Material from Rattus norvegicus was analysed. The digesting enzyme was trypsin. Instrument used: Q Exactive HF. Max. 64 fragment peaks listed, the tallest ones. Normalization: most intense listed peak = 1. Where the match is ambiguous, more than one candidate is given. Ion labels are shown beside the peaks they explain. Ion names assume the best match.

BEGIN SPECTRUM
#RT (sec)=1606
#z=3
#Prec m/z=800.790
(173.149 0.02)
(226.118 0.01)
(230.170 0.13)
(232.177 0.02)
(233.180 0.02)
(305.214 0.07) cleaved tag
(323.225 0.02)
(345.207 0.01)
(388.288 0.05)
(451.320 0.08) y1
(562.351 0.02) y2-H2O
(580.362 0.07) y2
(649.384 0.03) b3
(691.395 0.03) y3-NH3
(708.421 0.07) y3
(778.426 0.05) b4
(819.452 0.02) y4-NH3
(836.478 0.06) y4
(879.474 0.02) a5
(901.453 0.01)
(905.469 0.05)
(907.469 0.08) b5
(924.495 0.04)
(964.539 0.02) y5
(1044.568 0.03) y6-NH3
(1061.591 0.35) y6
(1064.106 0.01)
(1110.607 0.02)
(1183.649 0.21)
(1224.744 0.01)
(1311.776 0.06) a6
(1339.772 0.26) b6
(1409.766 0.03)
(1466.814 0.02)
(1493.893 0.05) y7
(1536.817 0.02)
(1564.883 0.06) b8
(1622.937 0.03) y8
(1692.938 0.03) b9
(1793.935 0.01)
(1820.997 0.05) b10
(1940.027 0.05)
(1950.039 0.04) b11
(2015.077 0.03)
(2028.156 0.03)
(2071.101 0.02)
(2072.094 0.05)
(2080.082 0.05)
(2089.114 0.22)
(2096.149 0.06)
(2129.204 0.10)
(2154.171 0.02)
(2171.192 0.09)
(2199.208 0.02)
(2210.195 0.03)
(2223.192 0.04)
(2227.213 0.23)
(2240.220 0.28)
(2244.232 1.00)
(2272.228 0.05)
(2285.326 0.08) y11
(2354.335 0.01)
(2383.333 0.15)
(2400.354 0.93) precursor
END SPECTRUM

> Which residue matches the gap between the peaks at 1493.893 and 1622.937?
Here the gap is 129.044, a match for glutamate (E) with its residue mass of 129.043.

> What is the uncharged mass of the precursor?
The m/z less the proton mass (1.00728), all multiplied by 3, is 2399.348 Da.

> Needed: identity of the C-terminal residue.
Lysine (K).

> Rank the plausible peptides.
DTK(tmtpro)EEK(tmtpro)PQQQEK(tmtpro) (99%)

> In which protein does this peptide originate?
Neurofilament medium polypeptide (Nefm, P12839), residues 691 to 702.

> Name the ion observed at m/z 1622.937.
At m/z 1622.937 the ion is y8, which denotes the last 8 residues (EKPQQQEK), charge 1+.